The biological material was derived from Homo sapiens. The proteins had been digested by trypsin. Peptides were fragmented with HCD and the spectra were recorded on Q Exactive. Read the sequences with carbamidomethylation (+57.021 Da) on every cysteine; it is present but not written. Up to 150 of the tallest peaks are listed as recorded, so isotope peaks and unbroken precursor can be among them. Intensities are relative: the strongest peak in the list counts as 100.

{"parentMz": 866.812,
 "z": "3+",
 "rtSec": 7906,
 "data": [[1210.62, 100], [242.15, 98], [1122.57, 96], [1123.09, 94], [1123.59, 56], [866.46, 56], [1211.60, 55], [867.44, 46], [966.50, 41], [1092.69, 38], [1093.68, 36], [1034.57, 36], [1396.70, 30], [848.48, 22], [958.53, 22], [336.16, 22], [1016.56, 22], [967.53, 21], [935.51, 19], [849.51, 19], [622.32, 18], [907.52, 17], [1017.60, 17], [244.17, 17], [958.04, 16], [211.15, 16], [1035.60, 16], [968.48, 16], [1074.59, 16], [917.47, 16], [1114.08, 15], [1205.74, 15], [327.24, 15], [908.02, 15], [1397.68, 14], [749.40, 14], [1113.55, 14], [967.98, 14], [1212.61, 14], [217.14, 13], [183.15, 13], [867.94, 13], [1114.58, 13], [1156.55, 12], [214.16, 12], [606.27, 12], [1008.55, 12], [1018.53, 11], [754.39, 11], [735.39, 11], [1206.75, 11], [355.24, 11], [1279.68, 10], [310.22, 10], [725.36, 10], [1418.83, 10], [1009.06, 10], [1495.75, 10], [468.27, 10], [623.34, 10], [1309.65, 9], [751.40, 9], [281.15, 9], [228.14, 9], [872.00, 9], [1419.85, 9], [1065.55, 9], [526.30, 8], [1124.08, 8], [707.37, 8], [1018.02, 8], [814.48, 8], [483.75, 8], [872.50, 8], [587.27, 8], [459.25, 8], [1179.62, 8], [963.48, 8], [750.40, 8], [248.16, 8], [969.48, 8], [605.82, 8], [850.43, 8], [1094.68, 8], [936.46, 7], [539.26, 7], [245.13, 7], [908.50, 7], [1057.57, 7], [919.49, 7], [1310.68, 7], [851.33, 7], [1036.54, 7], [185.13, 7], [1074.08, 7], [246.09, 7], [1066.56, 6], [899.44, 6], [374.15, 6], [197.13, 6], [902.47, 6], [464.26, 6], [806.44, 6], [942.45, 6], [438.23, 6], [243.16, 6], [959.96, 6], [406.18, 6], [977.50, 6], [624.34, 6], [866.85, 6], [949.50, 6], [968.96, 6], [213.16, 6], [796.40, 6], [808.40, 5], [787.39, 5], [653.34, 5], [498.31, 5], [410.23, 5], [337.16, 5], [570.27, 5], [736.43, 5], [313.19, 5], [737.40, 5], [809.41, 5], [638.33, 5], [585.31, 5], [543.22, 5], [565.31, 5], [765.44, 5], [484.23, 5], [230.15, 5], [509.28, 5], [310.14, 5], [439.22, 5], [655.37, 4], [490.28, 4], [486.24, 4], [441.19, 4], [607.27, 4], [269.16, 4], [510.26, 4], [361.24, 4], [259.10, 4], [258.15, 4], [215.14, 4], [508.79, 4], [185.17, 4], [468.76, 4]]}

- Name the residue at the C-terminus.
  Lysine, symbol K.

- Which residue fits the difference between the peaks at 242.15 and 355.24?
  Observed 113.09, residue mass 113.08, matched to leucine or isoleucine (L/I).

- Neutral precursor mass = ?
  2597.414 Da. Working: subtract the proton mass 1.00728 from the m/z, then multiply by 3.

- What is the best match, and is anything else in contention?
  AGILPLVTGSGHVSVPFPDTYEITK [near certain]

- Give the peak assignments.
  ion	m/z
y10	1210.62
b3	242.15
y21^2+	1122.57
y21^2+ 13C	1123.09
y21^2+ 13C2	1123.59
y8	966.50
y12	1396.70
y18^2+ 13C	968.48
y17^2+	917.47
y21-NH3^2+	1114.08
a4	327.24
y9	1113.55
y18^2+	967.98
y21-NH3^2+ 13C	1114.58
a3	214.16
y6	754.39
b4	355.24
y13	1495.75
y11	1309.65
y20-NH3^2+	1065.55
y8^2+	483.75
y2	248.16
y10^2+	605.82
y20^2+	1074.08
b3 13C	243.16
y14-NH3^2+	808.40
y5	653.34
y2-H2O	230.15
y4	490.28
y3	361.24
internal VTG	258.15

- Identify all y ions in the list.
  y2, y3, y4, y5, y6, y8, y9, y10, y11, y12, y13, y17, y18, y20 and y21.

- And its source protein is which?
  Signal peptidase complex subunit 3 (SPCS3, P61009), residues 154 to 178.

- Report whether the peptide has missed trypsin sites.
  Missed cleavages: none.

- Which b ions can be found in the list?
  b3 and b4.